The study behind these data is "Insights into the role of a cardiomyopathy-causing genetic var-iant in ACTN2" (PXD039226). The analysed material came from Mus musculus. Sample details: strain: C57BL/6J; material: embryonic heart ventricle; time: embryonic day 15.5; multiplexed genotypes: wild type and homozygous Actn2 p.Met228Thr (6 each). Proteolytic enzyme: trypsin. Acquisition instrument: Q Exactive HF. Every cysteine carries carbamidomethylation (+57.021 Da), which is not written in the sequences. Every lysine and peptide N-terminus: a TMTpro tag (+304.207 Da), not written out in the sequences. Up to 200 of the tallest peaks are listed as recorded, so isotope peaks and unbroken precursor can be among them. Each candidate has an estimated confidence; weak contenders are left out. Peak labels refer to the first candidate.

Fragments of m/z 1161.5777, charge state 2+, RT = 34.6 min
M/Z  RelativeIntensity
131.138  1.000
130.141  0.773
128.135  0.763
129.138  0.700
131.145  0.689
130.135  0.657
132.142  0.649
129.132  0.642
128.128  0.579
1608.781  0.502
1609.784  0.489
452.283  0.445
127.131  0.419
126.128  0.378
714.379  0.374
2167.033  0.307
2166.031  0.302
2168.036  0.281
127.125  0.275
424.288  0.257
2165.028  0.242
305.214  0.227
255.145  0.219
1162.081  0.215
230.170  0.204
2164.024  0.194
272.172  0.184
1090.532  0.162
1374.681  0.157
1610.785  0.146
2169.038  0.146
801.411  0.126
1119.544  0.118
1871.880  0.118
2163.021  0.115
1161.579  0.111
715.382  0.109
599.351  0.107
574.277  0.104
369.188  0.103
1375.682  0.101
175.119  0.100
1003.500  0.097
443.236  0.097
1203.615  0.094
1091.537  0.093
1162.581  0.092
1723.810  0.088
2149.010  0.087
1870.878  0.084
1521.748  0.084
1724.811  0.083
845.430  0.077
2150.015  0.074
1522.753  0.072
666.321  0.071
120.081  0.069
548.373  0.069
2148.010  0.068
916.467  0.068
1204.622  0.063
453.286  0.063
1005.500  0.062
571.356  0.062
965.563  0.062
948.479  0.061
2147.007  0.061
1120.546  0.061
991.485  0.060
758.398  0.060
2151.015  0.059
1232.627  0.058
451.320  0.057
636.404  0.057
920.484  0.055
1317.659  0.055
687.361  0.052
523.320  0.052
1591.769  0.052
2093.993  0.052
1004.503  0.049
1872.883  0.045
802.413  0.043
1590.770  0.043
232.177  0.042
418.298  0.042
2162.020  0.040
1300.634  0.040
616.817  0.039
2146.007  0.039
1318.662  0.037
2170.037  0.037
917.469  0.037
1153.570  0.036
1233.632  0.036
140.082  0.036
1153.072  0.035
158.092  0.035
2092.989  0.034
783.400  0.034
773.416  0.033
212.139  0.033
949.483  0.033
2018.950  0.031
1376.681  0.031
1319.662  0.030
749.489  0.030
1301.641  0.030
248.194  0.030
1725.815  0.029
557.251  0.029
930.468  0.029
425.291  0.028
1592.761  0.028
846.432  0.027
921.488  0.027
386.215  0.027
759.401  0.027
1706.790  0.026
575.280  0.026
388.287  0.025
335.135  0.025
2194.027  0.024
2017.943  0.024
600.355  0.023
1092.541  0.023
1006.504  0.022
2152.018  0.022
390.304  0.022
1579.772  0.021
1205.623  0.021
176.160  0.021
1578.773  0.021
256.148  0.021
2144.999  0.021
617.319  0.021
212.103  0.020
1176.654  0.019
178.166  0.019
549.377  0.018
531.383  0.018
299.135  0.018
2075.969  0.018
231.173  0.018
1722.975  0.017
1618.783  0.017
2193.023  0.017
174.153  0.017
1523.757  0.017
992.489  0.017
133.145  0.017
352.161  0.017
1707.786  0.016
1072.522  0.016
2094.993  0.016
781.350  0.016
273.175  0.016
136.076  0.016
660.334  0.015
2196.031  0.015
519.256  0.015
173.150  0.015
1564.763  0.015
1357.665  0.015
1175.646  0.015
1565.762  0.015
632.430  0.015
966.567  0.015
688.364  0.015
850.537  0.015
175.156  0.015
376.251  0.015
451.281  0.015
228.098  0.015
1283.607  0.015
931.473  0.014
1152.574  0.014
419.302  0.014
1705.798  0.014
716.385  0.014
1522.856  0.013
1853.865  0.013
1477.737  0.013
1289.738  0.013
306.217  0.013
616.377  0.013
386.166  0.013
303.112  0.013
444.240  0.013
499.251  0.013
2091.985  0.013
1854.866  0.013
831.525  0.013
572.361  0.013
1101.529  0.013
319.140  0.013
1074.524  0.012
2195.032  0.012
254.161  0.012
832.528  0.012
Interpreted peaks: 131.138 -> reporter ion, 130.141 -> reporter ion, 128.135 -> reporter ion, 129.138 -> reporter ion, 131.145 -> reporter ion, 130.135 -> reporter ion, 132.142 -> reporter ion, 129.132 -> reporter ion, 128.128 -> reporter ion, 1608.781 -> y16, 1609.784 -> y16 isotope, 452.283 -> b1, 127.131 -> reporter ion, 126.128 -> reporter ion, 714.379 -> b3, 127.125 -> reporter ion, 424.288 -> a1, 305.214 -> intact tag, 255.145 -> y2-NH3, 1162.081 -> p²⁺ isotope, 272.172 -> y2, 1090.532 -> y11, 1374.681 -> y14, 1610.785 -> y16 2nd isotope, 801.411 -> b4, 1119.544 -> b7, 1871.880 -> y18 isotope, 1161.579 -> p²⁺, 715.382 -> b3 isotope, 599.351 -> b2, 574.277 -> y5, 369.188 -> y3-NH3, 1375.682 -> y14 isotope, 175.119 -> y1, 1003.500 -> y10, 443.236 -> y4, 1203.615 -> y12, 1091.537 -> y11 isotope, 1162.581 -> p²⁺ 2nd isotope, 1723.810 -> y17, 1870.878 -> y18, 1521.748 -> y15, 1724.811 -> y17 isotope, 845.430 -> y8, 1522.753 -> y15 isotope, 120.081 -> immonium F, 916.467 -> y9, 1204.622 -> y12 isotope, 453.286 -> b1 isotope, 1005.500 -> b6, 571.356 -> a2, 948.479 -> b5, 1120.546 -> b7 isotope, 758.398 -> y7, 1232.627 -> b8, 920.484 -> a5, 1317.659 -> y13, 687.361 -> y6, 1591.769 -> y16-H2O isotope, 1004.503 -> y10 isotope, 1872.883 -> y18 2nd isotope, 802.413 -> b4 isotope, 1590.770 -> y16-H2O, 1300.634 -> y13-NH3, 1318.662 -> y13 isotope, 917.469 -> y9 isotope, 1153.570 -> p-NH3²⁺ isotope, 1233.632 -> b8 isotope, 1153.072 -> p-NH3²⁺, 158.092 -> y1-NH3, 783.400 -> b4-H2O, 773.416 -> a4, 949.483 -> b5 isotope, 1376.681 -> y14 2nd isotope, 1319.662 -> y13 2nd isotope, 1301.641 -> y13-NH3 isotope, 1725.815 -> y17 2nd isotope, 557.251 -> y5-NH3, 930.468 -> b5-H2O, 425.291 -> a1 isotope, 1592.761 -> y16-H2O 2nd isotope, 846.432 -> y8 isotope, 921.488 -> a5 isotope, 386.215 -> y3, 759.401 -> y7 isotope, 1706.790 -> y17-NH3, 575.280 -> y5 isotope, 600.355 -> b2 isotope, 1092.541 -> y11 2nd isotope, 1006.504 -> b6 isotope, 1205.623 -> y12 2nd isotope, 256.148 -> y2-NH3 isotope, 212.103 -> int(NP), 1618.783 -> b13-NH3, 1523.757 -> y15 2nd isotope, 133.145 -> reporter ion, 1707.786 -> y17-NH3 isotope, 1072.522 -> y11-H2O, 273.175 -> y2 isotope, 1564.763 -> b12, 1357.665 -> y14-NH3, 1565.762 -> b12 isotope, 688.364 -> y6 isotope, 931.473 -> b5-H2O isotope, 1152.574 -> p-H2O²⁺, 1705.798 -> y17-H2O, 716.385 -> b3 2nd isotope, 1853.865 -> y18-NH3, 1477.737 -> b11, 306.217 -> intact tag isotope, 303.112 -> int(MGN), 444.240 -> y4 isotope, 1854.866 -> y18-NH3 isotope, 572.361 -> a2 isotope, 1101.529 -> b7-H2O, 319.140 -> int(FGN), 254.161 -> y2-H2O
Possible identities: {"FFDSFGNLSSASAIMGNPR": "99%"}
Mods: only the fixed ones; Molecular formula: C97[13C]7H157N25[15N]2O31S; Precursor mass error: -1.1 ppm; Intensity explained: 80%; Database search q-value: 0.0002; From protein: Hemoglobin subunit epsilon-Y2 (Hbb-y, P02104); Protein positions: 42-60; Organism: Mus musculus; Precursor neutral mass: 2321.141 Da; Order not shown by the fragments: none
Probably co-isolated: FAILTDPNSNDGLVTVVKPIDFETNR/3 at m/z 1161.97, with 519.256 -> y4, 523.320 -> b2, 636.404 -> b3, 666.321 -> y5, 749.489 -> b4, 781.350 -> y6, 850.537 -> b5, 965.563 -> b6, 991.485 -> y8, 1176.654 -> b8, 1522.856 -> y10, 1722.975 -> y12